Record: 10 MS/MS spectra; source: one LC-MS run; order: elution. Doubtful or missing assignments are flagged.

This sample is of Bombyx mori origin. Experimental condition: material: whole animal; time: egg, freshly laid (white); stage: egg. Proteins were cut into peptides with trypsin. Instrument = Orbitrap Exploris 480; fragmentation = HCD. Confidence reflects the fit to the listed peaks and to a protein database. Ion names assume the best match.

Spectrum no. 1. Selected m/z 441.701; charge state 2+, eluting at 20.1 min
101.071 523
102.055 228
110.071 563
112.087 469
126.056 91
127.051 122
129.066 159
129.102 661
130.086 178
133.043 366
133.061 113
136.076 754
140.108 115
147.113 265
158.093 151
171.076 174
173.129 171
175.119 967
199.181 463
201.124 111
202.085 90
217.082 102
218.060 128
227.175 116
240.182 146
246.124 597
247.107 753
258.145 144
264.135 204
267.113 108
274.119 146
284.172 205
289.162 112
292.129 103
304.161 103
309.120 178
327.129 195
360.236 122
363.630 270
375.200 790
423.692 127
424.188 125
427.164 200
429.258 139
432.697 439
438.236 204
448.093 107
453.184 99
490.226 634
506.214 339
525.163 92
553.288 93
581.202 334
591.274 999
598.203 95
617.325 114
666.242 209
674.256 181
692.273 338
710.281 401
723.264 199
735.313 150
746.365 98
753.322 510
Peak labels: 175.119 -> y1 +R | 304.161 -> y2 +E | 375.200 -> y3 +A | 490.226 -> y4 +D | 591.274 -> y5 +T | 292.129 -> b2 +QY | 158.093 -> y1-NH3 | 274.119 -> b2-H2O | 101.071 -> a1 | 264.135 -> a2 | 432.697 -> prec-H2O++ | 102.055 -> imm. E | 112.087 -> imm. R-NH3 | 136.076 -> imm. Y
Candidate sequences:
* QYTDAER	probable, 90%
Mods: none; Calculated monoisotopic mass: 881.3879 Da; Matched intensity: 37%; Bonds covered: 5 of 6; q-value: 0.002; Protein match: Glucosidase 2 subunit beta (101746261, L8B6C5); Residues: 372-378

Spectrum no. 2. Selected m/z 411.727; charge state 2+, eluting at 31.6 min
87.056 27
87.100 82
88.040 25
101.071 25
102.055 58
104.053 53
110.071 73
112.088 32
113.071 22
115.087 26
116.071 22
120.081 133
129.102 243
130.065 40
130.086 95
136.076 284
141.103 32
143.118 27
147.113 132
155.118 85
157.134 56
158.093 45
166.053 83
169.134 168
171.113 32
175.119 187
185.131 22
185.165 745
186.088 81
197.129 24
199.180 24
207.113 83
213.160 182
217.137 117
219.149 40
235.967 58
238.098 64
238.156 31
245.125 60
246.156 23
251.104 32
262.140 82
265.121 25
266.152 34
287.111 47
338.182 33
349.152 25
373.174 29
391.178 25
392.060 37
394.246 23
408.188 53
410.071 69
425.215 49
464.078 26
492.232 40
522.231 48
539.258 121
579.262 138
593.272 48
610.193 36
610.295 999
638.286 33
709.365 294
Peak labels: 175.119 -> y1 +R | 425.215 -> y3 +YS | 539.258 -> y4 +N | 610.295 -> y5 +A | 709.365 -> y6 +V | 213.160 -> b2 +IV | 158.093 -> y1-NH3 | 245.125 -> y2-NH3 | 408.188 -> y3-NH3 | 522.231 -> y4-NH3 | 593.272 -> y5-NH3 | 185.165 -> a2 | 143.118 -> VA-CO internal | 171.113 -> VA internal | 186.088 -> AN internal | 251.104 -> YS internal | 349.152 -> ANY internal | 87.056 -> imm. N | 112.088 -> imm. R-NH3 | 136.076 -> imm. Y
Candidate sequences:
* IVANYSR	probable, 90%
Mods: none; Calculated monoisotopic mass: 821.4396 Da; Matched intensity: 56%; Bonds covered: 5 of 6; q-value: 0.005; Protein match: Aladin seven-bladed propeller domain-containing protein (A0A8R1WIC4); Residues: 138-144

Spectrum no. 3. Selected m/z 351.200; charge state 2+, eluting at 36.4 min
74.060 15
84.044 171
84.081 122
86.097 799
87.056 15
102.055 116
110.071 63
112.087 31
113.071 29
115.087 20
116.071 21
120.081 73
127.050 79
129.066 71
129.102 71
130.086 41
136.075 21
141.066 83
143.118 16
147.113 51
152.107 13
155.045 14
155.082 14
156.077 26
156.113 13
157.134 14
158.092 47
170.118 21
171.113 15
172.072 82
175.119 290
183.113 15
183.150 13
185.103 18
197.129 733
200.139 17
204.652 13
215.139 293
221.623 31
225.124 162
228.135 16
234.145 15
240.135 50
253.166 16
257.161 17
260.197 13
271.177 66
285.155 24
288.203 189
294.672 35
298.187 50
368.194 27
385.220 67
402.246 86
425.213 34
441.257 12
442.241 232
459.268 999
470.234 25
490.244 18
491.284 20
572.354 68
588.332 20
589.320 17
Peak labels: 175.119 -> y1 +R | 288.203 -> y2 +I | 129.066 -> b2 +AG | 285.155 -> b4 +GV | 271.177 -> y2-NH3 | 158.092 -> a3 | 257.161 -> a4 | 84.044 -> imm. E-H2O | 86.097 -> imm. L/I | 102.055 -> imm. E | 112.087 -> imm. R-NH3
Candidate sequences:
* AGGVEIR	uncertain, 50%
* another sequence or form	uncertain, 50%

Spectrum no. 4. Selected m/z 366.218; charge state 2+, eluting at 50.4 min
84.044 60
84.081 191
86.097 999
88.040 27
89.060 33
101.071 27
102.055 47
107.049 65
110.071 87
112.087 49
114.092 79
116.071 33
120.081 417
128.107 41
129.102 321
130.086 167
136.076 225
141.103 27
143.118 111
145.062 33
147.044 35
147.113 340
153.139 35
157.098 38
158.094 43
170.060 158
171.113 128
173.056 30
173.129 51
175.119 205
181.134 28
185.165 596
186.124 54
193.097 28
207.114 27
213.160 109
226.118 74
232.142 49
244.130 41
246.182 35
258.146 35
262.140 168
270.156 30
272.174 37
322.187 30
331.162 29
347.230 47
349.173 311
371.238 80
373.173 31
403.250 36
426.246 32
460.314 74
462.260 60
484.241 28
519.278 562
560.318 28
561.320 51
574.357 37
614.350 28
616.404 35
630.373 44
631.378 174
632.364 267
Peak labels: 147.113 -> y1 +K | 262.140 -> y2 +D | 349.173 -> y3 +S | 462.260 -> y4 +L | 519.278 -> y5 +G | 632.364 -> y6 +L | 213.160 -> b2 +VL | 129.102 -> y1-H2O | 130.086 -> y1-NH3 | 244.130 -> y2-H2O | 331.162 -> y3-H2O | 614.350 -> y6-H2O | 185.165 -> a2 | 143.118 -> LG-CO internal | 171.113 -> LG internal | 258.146 -> GLS internal | 373.173 -> GLSD internal | 84.081 -> imm. K-NH3 | 86.097 -> imm. L/I | 88.040 -> imm. D
Candidate sequences:
* VLGLSDK	secure, 98%
Mods: none; Calculated monoisotopic mass: 730.4225 Da; Matched intensity: 61%; Bonds covered: 6 of 6; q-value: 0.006; Protein match: Transferrin (692564, O97158); Residues: 329-335

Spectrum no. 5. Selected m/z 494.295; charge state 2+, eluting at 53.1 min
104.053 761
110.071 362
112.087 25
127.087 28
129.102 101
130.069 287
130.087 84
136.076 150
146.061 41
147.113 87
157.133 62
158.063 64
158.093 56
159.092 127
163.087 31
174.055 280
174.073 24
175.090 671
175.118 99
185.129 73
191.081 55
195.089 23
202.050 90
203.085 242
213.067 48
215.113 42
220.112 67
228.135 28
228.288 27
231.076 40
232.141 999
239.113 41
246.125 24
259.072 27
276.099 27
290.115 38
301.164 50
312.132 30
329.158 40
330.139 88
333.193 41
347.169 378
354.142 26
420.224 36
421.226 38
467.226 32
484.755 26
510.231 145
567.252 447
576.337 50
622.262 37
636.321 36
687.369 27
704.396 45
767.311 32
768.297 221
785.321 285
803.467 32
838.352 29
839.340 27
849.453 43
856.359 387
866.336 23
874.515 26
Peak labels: 147.113 -> y1 +K | 576.337 -> y5 | 704.396 -> y6 +Q | 803.467 -> y7 +V | 185.129 -> b2 +LA | 129.102 -> y1-H2O | 130.087 -> y1-NH3 | 687.369 -> y6-NH3 | 157.133 -> a2
Candidate sequences:
* LAVQINTTK	probable, 85%
* another sequence or form	outside chance, 15%
Mods: none; Calculated monoisotopic mass: 986.5760 Da; Matched intensity: 7%; Bonds covered: 4 of 8; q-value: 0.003; Protein match: Dynactin subunit 2 (101735731, A0A8R1WKY0); Residues: 131-139

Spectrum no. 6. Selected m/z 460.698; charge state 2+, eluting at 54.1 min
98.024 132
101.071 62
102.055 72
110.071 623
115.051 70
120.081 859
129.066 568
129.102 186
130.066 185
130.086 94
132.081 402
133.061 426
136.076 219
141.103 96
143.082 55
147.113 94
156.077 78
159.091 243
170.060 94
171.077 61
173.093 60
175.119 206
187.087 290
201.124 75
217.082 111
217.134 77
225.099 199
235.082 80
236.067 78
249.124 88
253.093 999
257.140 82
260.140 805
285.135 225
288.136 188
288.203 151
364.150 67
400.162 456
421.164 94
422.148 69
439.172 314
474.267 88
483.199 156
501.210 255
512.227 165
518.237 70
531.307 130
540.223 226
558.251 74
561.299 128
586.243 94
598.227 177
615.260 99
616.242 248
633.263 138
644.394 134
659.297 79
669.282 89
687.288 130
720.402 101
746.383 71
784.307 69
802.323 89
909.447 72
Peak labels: no assignments
Candidate sequences: not identified

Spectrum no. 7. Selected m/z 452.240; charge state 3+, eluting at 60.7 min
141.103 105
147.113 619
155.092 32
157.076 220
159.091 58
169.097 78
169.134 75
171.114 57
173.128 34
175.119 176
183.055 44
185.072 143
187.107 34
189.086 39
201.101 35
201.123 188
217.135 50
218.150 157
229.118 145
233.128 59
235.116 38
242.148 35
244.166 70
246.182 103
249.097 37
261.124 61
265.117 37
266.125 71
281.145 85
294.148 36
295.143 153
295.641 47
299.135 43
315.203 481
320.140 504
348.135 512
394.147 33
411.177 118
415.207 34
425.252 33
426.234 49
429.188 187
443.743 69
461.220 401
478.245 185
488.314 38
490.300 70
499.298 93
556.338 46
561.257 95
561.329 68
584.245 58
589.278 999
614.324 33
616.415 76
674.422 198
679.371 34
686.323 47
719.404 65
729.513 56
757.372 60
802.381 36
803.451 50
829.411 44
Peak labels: no assignments
Candidate sequences: no peptide assigned

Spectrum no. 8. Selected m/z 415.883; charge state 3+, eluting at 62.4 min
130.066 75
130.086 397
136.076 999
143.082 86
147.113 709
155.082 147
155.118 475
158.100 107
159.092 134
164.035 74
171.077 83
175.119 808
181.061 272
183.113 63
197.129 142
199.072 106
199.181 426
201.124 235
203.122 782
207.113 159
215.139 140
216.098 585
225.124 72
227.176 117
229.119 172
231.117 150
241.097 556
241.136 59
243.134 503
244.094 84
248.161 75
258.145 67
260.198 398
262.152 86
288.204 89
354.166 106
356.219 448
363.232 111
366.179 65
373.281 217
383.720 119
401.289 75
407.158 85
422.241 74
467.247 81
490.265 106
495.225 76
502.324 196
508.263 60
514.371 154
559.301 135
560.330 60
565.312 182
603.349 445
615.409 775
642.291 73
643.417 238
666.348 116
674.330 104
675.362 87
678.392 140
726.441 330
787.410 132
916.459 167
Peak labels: 147.113 -> y1 +K | 422.241 -> y3 +FQ | 559.301 -> y4 +H | 674.330 -> y5 +D | 787.410 -> y6 +I | 916.459 -> y7 +E | 508.263 -> y8++ +V | 231.117 -> b2 +VM | 130.086 -> y1-NH3 | 258.145 -> y2-NH3 | 203.122 -> a2
Candidate sequences:
* VMVEIDHFQK	probable, 95%
Mods: none; Calculated monoisotopic mass: 1244.6223 Da; Matched intensity: 19%; Bonds covered: 7 of 9; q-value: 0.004; Protein match: PX domain-containing protein (A0A8R2DNT8); Residues: 371-380

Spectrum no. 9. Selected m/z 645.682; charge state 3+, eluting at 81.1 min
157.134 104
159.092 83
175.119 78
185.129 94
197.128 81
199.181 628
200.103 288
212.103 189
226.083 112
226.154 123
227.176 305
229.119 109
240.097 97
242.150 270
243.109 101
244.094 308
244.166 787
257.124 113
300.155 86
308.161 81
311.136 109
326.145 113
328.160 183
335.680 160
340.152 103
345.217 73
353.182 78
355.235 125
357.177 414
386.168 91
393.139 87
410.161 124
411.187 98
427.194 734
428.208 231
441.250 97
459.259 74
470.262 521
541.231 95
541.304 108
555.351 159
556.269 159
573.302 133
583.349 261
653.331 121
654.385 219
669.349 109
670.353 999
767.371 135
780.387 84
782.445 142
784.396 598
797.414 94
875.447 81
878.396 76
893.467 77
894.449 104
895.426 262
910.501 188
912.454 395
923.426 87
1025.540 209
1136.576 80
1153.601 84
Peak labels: no assignments
Candidate sequences: not identified

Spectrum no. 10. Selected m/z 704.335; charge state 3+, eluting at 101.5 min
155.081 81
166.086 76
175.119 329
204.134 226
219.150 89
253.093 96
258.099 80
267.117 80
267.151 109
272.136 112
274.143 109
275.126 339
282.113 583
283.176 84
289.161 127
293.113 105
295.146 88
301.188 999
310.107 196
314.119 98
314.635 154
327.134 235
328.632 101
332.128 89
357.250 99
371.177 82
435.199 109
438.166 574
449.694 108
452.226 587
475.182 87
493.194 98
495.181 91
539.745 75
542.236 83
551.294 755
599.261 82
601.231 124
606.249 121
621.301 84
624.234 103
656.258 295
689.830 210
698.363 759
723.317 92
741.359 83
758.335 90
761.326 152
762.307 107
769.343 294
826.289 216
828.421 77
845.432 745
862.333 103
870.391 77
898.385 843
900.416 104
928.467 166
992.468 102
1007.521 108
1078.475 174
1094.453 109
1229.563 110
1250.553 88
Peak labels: no assignments
Candidate sequences: not identified